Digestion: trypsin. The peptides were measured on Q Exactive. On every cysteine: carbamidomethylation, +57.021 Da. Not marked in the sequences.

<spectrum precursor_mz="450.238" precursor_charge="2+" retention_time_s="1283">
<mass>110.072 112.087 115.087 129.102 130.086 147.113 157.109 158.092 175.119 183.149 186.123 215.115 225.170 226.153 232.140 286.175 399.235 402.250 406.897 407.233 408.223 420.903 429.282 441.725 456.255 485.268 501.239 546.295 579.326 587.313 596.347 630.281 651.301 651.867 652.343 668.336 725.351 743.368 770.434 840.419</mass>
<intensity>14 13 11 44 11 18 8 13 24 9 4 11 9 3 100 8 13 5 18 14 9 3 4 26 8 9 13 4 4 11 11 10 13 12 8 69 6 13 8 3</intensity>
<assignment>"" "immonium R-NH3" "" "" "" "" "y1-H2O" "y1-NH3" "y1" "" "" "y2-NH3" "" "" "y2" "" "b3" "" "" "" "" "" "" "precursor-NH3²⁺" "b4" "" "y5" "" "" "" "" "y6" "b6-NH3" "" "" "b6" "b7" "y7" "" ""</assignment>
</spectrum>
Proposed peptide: RIEGPDGR (near certain, 99%)
Calculated mass: 898.4621 Da
Backbone bonds with an ion: 6 of 7
Observed mass: 898.461 Da